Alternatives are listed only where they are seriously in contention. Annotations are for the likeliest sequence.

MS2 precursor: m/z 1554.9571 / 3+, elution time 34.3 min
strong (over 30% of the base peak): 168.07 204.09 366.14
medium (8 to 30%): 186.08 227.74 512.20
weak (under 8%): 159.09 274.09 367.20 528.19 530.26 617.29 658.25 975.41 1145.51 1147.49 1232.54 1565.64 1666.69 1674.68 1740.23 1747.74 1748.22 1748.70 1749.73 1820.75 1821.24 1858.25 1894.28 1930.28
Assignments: -
Peptide candidates: unknown
Measured neutral mass: 4661.849 Da

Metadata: Digestion was done with trypsin. Peptide fragmentation: HCD.